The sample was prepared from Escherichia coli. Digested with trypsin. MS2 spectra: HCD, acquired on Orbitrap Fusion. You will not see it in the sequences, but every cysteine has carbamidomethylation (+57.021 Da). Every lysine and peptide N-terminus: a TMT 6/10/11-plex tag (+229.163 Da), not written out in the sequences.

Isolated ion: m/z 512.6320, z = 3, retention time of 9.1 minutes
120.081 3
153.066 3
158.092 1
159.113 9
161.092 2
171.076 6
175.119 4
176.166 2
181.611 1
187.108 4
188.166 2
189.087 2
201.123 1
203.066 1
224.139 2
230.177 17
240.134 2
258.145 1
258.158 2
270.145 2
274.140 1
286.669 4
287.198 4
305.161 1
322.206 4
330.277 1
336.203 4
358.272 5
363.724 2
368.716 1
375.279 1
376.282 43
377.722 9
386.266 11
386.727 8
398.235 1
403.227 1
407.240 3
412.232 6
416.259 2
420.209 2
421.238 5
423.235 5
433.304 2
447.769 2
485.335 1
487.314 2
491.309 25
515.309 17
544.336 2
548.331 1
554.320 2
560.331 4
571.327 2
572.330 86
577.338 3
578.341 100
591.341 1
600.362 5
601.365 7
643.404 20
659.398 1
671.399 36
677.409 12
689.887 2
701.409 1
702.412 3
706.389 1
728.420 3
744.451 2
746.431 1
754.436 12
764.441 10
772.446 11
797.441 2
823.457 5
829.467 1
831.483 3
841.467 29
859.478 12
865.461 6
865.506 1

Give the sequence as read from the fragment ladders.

Precursor record: m/z 512.6320 | charge 3+ | neutral mass 1534.874 Da.

y ladder, read from the C-terminal end, beginning with water plus a proton (19.018):
y1 376.282: +357.264 = K(+229.16)
y2 491.309: +115.027 = D
y3 578.341: +87.032 = S
y4 677.409: +99.068 = V
y5 764.441: +87.032 = S
y6 865.506: +101.065 = T
From the final y ion to the whole peptide (MH+): 670.38 = an unread stretch

The b ions, taken from the N-terminus, build up from a proton (1.007):
b1 287.198: +286.191 = G with the terminal +229.16
b2 386.266: +99.068 = V
b3 515.309: +129.043 = E
b4 572.330: +57.021 = G
b5 671.399: +99.069 = V
b6 772.446: +101.047 = T
b7 859.478: +87.032 = S

Sequence matched: GVEGVTSVSDK (theoretical mass 1534.861 Da).

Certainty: firm
Ions assigned: 376.282 y1, 491.309 y2, 578.341 y3, 677.409 y4, 764.441 y5, 865.506 y6, 287.198 b1, 386.266 b2, 515.309 b3, 572.330 b4, 671.399 b5, 772.446 b6, 859.478 b7, 560.331 y3-H2O, 659.398 y4-H2O, 746.431 y5-H2O, 554.320 b4-H2O, 754.436 b6-H2O, 841.467 b7-H2O, 358.272 a2, 487.314 a3, 544.336 a4, 643.404 a5, 744.451 a6, 831.483 a7, 159.113 internal SV-CO, 161.092 internal TS-CO, 171.076 internal TS-H2O, 187.108 internal SV, 189.087 internal TS, 201.123 internal VT